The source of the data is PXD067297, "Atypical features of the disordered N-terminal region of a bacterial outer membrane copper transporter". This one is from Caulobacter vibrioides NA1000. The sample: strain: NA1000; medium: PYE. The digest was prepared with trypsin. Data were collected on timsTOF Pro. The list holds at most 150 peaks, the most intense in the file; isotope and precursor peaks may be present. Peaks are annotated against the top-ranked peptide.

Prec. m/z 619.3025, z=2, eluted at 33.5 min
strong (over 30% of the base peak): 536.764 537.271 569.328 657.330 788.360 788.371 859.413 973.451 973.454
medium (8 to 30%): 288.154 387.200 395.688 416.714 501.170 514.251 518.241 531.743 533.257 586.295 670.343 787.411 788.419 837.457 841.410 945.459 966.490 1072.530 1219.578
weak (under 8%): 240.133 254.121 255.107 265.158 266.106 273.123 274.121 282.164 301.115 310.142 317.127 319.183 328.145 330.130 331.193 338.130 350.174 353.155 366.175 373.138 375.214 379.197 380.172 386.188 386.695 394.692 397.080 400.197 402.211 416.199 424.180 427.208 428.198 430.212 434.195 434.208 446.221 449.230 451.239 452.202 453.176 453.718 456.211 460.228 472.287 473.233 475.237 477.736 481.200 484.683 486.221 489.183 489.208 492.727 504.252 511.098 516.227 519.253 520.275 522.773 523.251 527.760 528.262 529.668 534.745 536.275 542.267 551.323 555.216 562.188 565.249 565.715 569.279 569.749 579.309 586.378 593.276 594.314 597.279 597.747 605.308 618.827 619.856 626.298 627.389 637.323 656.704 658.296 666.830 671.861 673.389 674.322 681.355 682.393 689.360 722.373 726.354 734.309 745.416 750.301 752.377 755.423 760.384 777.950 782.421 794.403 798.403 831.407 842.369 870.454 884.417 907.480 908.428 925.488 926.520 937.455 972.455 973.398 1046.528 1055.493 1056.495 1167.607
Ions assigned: 265.16 = y2 | 379.20 = y3 | 937.46 = y9 | 586.30 = b6 | 657.33 = b7 | 788.37 = b8 | 394.69 = b8++ | 859.41 = b9 | 430.21 = b9++ | 973.45 = b10 | 1072.53 = b11 | 536.76 = b11++ | 569.28 = b6-NH3 | 841.41 = b9-H2O | 842.37 = b9-NH3 | 1055.49 = b11-NH3 | 527.76 = b11-H2O++ | 760.38 = a8 | 945.46 = a10 | 274.12 = internal AMA | 317.13 = internal MAN | 416.20 = internal MANV | 528.26 = b11-H2O++ isotope | 1056.50 = b11-NH3 isotope
Candidates: {"GRSPSTAMANVF": "confident"}
PTMs: none
Elemental formula: C52H84N16O17S
Precursor mass error: -1.3 ppm
Bond coverage: 7 of 11
Taxon: Caulobacter vibrioides
Precursor neutral mass: 1236.590 Da
Residues the ladder does not order: G1-S3, P4-T6